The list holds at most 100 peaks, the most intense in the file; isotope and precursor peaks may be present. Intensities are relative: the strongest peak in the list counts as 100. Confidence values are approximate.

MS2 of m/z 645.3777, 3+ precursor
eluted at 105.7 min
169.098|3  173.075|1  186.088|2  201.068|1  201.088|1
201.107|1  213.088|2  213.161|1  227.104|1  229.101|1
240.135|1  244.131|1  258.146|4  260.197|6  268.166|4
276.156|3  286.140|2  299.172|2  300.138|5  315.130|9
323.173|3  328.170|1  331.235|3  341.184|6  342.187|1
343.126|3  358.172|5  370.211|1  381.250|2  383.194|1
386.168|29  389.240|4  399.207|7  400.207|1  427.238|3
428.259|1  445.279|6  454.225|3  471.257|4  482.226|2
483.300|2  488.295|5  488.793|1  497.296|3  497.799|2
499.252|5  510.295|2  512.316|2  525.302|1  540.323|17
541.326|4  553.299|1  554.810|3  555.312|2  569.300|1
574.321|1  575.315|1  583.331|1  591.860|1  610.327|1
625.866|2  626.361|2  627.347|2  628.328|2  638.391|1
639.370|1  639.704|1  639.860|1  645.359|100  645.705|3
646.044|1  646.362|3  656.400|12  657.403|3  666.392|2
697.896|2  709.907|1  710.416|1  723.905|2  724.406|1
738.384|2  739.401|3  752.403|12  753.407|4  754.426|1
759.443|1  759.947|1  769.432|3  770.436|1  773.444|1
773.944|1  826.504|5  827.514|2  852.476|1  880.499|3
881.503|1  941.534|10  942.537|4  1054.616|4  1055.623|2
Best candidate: no confident match

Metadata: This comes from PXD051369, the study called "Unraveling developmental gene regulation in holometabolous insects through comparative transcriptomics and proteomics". Species: Bombyx mori. Conditions of this sample: material: whole animal; time: pupa, day 3 post-pupation; stage: pupa. The sample was digested using trypsin. Note that the data were acquired on Orbitrap Exploris 480 with HCD fragmentation.